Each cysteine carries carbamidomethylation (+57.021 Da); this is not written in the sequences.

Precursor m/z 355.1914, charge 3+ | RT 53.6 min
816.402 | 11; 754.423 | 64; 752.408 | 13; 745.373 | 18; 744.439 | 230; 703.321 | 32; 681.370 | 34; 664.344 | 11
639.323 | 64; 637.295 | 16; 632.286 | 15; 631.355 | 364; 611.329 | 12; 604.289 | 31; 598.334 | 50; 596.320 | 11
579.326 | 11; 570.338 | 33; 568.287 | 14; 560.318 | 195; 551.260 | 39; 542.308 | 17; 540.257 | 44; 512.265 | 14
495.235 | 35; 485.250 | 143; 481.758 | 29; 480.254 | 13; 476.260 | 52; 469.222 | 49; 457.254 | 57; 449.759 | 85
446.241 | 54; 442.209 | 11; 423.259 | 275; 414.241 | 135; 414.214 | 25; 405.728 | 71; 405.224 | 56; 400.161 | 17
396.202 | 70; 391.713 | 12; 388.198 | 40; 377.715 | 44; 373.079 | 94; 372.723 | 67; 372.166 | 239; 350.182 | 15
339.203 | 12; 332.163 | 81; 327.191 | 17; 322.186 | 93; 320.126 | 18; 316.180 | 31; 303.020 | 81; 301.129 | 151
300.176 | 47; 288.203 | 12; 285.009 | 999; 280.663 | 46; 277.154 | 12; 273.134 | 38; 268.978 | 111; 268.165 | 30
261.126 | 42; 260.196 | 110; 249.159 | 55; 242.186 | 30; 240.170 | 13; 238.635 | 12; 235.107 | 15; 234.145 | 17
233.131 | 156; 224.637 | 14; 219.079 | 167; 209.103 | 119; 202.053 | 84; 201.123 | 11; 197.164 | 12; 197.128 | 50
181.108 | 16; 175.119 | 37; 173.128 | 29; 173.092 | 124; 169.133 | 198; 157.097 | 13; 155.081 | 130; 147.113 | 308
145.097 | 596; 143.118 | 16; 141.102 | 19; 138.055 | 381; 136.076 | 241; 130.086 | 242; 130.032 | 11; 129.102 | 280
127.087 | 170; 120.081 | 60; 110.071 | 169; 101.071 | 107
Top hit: ATM(ox)LYHALK (confidence 0.95)
Modified residues: oxidation on M3; Formula: C48H78N12O13S; Calculated monoisotopic mass: 1062.5532 Da; Precursor error: -0.8 ppm; Intensity explained: 41%; Measured neutral mass: 1062.552 Da
Interpreted peaks: a2 (145.097), y5 (631.355), y1 (147.113), y1-H2O (129.102), y1-NH3 (130.086), Imm-Y (136.076), YHA internal (372.166), y6 (744.439), Imm-H (110.071), LYHA internal (485.250), y7-CH4SO 2+ (414.241), b2-H2O (155.081), b2 (173.092), y2 (260.196), HAL internal (322.186), y6 2+ (372.723), y7 2+ (446.241), y5 2+ (316.180), y2-H2O (242.186), LYH internal (414.214), b3 (320.126)

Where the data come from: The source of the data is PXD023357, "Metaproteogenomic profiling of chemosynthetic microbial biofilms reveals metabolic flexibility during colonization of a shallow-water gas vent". Conditions of this sample: organism: microbial mat metagenome (Epsilon- and Gammaproteobacteria); material: filamentous microbial biofilm; setting: shallow-water marine gas vent, about 3 m depth; extract: total protein, Laemmli buffer and urea, in-gel trypsin digest; method: label-free nanoLC-MS/MS, C18, Q Exactive HF, data-dependent acquisition. Proteins were proteolysed with trypsin.